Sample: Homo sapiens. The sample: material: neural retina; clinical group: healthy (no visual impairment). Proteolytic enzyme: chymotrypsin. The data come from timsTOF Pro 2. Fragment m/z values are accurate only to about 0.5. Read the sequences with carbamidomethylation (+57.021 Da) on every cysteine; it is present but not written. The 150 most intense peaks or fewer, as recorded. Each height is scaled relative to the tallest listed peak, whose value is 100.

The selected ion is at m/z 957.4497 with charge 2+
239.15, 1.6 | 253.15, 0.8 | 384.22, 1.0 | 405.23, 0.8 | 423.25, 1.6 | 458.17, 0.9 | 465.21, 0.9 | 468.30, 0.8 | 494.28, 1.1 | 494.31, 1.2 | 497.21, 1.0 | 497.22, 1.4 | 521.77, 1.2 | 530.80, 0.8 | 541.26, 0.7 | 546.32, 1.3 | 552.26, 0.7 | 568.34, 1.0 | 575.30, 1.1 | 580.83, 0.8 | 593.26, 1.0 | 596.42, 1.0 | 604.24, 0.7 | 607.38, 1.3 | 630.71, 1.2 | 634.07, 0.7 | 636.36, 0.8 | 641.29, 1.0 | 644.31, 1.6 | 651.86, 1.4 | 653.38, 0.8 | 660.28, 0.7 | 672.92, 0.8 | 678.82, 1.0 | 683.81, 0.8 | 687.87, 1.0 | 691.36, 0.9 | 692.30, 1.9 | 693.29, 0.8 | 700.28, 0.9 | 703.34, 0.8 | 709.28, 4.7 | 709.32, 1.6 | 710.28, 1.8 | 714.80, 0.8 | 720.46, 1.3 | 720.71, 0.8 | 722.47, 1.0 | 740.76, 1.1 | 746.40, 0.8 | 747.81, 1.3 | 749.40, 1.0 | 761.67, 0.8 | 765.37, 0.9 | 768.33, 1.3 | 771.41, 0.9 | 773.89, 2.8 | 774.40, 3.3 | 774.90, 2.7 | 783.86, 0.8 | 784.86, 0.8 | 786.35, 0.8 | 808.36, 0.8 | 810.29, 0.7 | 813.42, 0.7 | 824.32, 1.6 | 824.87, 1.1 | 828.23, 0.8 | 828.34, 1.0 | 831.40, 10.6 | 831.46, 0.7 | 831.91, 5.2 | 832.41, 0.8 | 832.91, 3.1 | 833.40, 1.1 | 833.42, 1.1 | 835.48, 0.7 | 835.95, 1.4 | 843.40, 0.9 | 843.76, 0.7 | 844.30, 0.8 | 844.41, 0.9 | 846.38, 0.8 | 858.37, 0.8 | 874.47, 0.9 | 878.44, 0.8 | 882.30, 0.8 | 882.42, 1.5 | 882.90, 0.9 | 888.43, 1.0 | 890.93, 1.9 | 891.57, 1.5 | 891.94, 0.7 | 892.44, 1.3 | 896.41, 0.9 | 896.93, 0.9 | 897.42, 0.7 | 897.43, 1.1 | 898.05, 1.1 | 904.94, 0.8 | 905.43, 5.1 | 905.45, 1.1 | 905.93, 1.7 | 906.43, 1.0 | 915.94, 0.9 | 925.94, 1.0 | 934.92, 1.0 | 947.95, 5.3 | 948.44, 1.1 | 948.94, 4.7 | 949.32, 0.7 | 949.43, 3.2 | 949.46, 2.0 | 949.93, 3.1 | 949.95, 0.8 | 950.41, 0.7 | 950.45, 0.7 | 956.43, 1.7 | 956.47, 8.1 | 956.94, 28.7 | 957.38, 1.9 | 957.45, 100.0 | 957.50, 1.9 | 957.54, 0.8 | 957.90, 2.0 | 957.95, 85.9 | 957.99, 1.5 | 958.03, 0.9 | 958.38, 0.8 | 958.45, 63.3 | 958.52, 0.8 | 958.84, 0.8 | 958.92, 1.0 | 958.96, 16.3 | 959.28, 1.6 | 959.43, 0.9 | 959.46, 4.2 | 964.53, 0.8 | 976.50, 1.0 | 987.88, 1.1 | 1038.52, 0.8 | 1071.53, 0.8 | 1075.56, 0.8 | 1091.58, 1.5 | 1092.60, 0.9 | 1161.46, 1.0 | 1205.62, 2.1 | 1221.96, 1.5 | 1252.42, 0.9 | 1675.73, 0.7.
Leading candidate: THVRLLDQQNPDEDFS [confident, 99%]
Mods: none
Molecular formula: C81H124N24O30
Monoisotopic mass: 1912.8915 Da
Intensity explained: 7%
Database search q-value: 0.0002
Precursor neutral mass: 1912.885 Da
Peak annotations: 239.15 b2+; 253.15 y2+; 494.31 b4+; 497.22 y4+; 607.38 b5+; 703.34 b6-NH3+; 709.28 y6+; 720.46 b6+; 831.40 b14++; 835.48 b7+; 905.43 b15++; 948.44 parent-H2O++; 1091.58 b9+; 1092.60 b9+ M+1; 1205.62 b10+; 1675.73 y14+